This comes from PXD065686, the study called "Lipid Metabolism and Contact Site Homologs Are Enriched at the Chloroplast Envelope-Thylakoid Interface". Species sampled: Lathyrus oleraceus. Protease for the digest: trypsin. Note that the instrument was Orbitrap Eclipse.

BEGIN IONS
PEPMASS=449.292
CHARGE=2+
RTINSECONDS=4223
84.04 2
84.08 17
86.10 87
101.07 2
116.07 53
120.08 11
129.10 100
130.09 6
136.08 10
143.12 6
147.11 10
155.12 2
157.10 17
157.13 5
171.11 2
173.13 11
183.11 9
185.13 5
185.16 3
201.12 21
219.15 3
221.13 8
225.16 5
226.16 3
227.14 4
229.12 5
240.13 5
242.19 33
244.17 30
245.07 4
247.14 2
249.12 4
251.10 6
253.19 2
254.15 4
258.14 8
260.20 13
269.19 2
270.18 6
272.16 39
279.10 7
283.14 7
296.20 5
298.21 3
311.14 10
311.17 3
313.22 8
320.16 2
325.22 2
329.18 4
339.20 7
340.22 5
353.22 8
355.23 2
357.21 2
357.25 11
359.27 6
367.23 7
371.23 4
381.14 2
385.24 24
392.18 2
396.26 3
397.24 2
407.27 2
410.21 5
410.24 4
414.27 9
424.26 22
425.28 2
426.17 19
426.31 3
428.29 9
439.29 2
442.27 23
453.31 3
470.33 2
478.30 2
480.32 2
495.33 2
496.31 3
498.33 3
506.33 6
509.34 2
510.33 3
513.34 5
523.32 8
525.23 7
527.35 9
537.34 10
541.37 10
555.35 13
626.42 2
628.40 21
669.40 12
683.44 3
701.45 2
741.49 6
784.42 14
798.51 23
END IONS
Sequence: VGLSLALKP
Match probability: 99%
PTMs: none
Intensity explained: 63%
Backbone bonds with an ion: 8 of 8
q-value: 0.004
From protein: Mitochondrial porin (KIW84_011940, A0A9D5BGC6)
Protein positions: 268-276
Species: Pisum sativum
Measured neutral mass: 896.569 Da
What each peak is:
mz,ion
116.07,y1
244.17,y2
357.25,y3
428.29,y4
541.37,y5
628.40,y6
741.49,y7
798.51,y8
157.10,b2
270.18,b3
357.21,b4
226.16,y2-H2O
227.14,y2-NH3
340.22,y3-NH3
339.20,b4-H2O
523.32,b6-H2O
129.10,a2
242.19,a3
143.12,internal-GL-CO
157.13,internal-LA-CO
171.11,internal-GL
173.13,internal-LS-CO
183.11,internal-LS-H2O
185.13,internal-LA
201.12,internal-LS
240.13,internal-GLS-H2O
254.15,internal-SLA-H2O
258.14,internal-GLS
272.16,internal-SLA
298.21,internal-LAL
313.22,internal-ALK
371.23,internal-GLSL
385.24,internal-LSLA
426.31,internal-LALK
84.08,imm K-NH3
86.10,imm L/I